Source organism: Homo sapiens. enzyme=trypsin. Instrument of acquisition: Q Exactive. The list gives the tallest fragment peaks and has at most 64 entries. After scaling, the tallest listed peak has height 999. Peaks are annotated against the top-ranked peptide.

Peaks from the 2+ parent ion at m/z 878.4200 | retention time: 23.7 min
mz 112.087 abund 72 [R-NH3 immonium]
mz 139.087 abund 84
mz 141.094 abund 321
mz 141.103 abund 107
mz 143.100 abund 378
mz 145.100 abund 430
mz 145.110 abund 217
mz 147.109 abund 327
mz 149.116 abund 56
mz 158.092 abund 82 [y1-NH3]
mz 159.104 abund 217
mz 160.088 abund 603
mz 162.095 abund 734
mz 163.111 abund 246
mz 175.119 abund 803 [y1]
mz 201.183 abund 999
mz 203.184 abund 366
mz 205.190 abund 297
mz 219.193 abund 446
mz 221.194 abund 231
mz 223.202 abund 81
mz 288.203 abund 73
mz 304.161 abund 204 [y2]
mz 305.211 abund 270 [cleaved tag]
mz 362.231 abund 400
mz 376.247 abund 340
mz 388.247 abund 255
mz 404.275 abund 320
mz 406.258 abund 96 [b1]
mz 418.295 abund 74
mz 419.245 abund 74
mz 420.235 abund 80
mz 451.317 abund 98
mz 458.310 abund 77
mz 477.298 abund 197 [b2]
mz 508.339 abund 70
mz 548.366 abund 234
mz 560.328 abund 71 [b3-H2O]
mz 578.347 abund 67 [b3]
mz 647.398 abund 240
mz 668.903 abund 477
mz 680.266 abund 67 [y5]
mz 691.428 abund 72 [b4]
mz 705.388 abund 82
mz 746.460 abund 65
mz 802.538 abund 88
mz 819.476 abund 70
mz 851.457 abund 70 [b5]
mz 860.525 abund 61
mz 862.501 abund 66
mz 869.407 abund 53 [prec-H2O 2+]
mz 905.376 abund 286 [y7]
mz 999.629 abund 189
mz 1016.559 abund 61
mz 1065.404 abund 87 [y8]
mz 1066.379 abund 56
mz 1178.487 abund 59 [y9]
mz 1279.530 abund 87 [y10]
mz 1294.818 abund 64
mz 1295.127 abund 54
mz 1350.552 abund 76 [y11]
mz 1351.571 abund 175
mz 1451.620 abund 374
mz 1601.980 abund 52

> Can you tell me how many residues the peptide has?
The peptide has 12 residues.

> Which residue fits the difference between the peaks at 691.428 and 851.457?
The gap comes to 160.029. The residue that fits is cysteine (C) with carbamidomethylation, residue mass 160.031.

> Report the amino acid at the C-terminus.
Arginine, written R.

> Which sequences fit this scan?
- (+304.21)-TATLC(+57.02)PQSC(+57.02)EER | 0.99

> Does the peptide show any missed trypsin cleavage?
None present.

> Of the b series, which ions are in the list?
b1, b2, b3, b4 and b5.

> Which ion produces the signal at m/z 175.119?
m/z 175.119, ion y1, the last residue (R), charge 1+.